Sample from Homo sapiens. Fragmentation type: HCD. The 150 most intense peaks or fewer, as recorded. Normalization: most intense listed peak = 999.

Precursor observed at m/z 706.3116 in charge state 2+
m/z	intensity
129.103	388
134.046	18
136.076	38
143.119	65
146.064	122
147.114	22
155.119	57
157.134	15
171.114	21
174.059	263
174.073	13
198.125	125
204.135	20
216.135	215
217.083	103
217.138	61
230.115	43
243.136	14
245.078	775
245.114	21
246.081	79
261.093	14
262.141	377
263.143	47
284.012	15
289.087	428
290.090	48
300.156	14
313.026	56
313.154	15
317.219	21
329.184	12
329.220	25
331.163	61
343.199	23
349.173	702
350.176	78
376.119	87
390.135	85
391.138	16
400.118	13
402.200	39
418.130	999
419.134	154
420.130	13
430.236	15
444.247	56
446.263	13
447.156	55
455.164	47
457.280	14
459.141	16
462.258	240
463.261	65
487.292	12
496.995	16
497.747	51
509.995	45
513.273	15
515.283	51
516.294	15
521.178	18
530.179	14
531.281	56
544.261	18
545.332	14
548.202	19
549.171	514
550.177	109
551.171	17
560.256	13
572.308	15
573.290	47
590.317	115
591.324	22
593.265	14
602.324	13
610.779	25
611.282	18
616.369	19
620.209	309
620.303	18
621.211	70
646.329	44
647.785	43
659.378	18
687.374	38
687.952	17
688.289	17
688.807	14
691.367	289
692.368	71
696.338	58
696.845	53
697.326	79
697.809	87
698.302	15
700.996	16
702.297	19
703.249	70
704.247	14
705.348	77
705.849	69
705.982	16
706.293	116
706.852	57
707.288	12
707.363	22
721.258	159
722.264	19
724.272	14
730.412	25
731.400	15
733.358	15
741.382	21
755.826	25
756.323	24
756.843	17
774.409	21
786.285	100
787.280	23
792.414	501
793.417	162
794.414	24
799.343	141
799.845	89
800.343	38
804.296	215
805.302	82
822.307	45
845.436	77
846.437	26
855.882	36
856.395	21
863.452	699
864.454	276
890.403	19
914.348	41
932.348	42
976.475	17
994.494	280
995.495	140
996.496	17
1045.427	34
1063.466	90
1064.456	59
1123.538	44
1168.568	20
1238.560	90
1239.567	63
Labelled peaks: 134.046 [y1 +D]; 262.141 [y2 +K]; 349.173 [y3 +S]; 462.258 [y4 +I]; 590.317 [y5 +Q]; 691.367 [y6 +T]; 792.414 [y7 +T]; 863.452 [y8 +A]; 994.494 [y9 +M]; 497.747 [y9++]; 1123.538 [y10 +E]; 1238.560 [y11 +D]; 174.059 [b1 +[Acetyl]-M]; 289.087 [b2 +D]; 418.130 [b3 +E]; 549.171 [b4 +M]; 620.209 [b5 +A]; 721.258 [b6 +T]; 822.307 [b7 +T]; 245.114 [y2-NH3]; 331.163 [y3-H2O]; 444.247 [y4-H2O]; 572.308 [y5-H2O]; 573.290 [y5-NH3]; 774.409 [y7-H2O]; 845.436 [y8-H2O]; 976.475 [y9-H2O]; 610.779 [y11-H2O++]; 400.118 [b3-H2O]; 703.249 [b6-H2O]; 804.296 [b7-H2O]; 932.348 [b8-H2O]; 146.064 [a1]; 261.093 [a2]; 390.135 [a3]; 521.178 [a4]; 198.125 [int SK-H2O]; 216.135 [int SK]; 217.083 [int DE-CO]; 230.115 [int TQ]; 245.078 [int DE]; 329.184 [int QIS]; 329.220 [int ISK]; 343.199 [int TQI]; 376.119 [int DEM]; 402.200 [int ATTQ]; 447.156 [int DEMA]; 457.280 [int QISK]; 217.138 [int SK isotope]; 246.081 [int DE isotope]; 263.143 [y2 isotope]; 290.090 [b2 isotope]; 350.176 [y3 isotope]; 391.138 [a3 isotope]; 419.134 [b3 isotope]; 463.261 [y4 isotope]; 550.177 [b4 isotope]; 591.324 [y5 isotope]; 611.282 [y11-H2O++ isotope]; 621.211 [b5 isotope]; 692.368 [y6 isotope]; 704.247 [b6-H2O isotope]; 722.264 [b6 isotope]; 793.417 [y7 isotope]; 794.414 [y7 2nd isotope]; 805.302 [b7-H2O isotope]; 846.437 [y8-H2O isotope]; 864.454 [y8 isotope]; 995.495 [y9 isotope]; 996.496 [y9 2nd isotope]; 1239.567 [y11 isotope]
Shortlist:
#1 [Acetyl]-MDEMATTQISKD, 99%
Theoretical neutral mass: 1410.6007 Da
Error: +5.6 ppm
Intensity explained: 77%
Bond coverage: 11 of 11
Taxon: Homo sapiens
Precursor neutral mass: 1410.609 Da